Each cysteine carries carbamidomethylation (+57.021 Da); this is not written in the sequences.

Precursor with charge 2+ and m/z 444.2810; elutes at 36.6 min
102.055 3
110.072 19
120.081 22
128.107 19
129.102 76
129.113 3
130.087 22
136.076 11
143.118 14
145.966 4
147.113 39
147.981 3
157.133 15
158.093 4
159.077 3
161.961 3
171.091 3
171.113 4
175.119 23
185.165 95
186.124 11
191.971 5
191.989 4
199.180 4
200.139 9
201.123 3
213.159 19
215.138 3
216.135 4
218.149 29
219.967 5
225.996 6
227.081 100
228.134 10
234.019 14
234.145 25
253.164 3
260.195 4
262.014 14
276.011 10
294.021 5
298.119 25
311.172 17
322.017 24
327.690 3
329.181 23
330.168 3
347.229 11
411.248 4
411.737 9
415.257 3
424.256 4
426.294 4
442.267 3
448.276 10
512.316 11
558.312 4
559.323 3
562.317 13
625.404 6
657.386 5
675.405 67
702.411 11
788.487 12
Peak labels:
- y1+, 147.113
- y2+, 234.145
- y3+, 347.229
- y4+, 448.276
- y5+, 562.317
- y6+, 675.405
- y7+, 788.487
- b2+, 213.159
- y1-H2O+, 129.102
- y1-NH3+, 130.087
- y2-H2O+, 216.135
- a2+, 185.165
- internal LNT-H2O, 311.172
- internal LNT, 329.181
- internal ILNT, 442.267
Interpretation: VILNTLSK, 99%
Mods: none
Molecular formula: C40H74N10O12
Theoretical neutral mass: 886.5488 Da
Bond coverage: 7 of 7
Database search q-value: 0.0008
Order not fixed by the main ion series: none

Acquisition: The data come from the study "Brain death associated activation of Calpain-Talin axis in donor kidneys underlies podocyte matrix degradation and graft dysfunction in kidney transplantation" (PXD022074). The sample analysed here came from Homo sapiens. Sample conditions: run type: fraction series; material: kidney cortex biopsy, pooled; fraction: gel slice 12. Digestion was done with trypsin. The measurements were made on Q Exactive HF.